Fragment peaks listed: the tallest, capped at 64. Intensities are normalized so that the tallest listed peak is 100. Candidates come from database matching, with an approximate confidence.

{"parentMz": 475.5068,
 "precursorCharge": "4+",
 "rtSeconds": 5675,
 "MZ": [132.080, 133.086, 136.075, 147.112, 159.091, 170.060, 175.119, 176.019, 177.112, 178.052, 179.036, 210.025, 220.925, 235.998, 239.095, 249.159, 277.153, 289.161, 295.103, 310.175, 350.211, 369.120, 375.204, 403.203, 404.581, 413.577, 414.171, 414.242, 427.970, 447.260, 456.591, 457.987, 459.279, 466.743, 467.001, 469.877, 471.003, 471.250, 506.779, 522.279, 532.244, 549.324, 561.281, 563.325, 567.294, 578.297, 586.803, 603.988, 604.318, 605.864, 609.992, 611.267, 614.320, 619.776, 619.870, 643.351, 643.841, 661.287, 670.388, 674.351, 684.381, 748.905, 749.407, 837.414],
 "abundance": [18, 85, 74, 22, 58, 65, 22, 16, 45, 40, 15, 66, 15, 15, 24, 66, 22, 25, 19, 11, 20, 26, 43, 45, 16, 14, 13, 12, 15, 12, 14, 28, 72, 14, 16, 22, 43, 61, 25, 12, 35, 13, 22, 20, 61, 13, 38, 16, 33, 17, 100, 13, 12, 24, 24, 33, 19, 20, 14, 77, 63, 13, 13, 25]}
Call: AKREELERILEENNR, confident, 99%
Precursor error: +0.6 ppm; Explained intensity: 35%; Bond coverage: 12 of 14; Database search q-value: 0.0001; Residues whose order the peaks leave open: R3-E5
Annotated peaks:
- 175.119: y1
- 289.161: y2
- 403.203: y3
- 532.244: y4
- 661.287: y5
- 522.279: y8^2
- 586.803: y9^2
- 643.351: y10^2
- 567.294: y13^3
- 609.992: y14^3
- 614.320: b5
- 506.779: b8^2
- 563.325: b9^2
- 413.577: b10^3
- 684.381: b11^2
- 456.591: b11^3
- 748.905: b12^2
- 471.003: parent-H2O^4
- 471.250: parent-NH3^4
- 414.242: int(KRE)
- 749.407: b12^2 M+1

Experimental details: Organisms in this study: Homo sapiens and Mus musculus. The protein sample was treated with trypsin for digestion. The instrument was Q Exactive.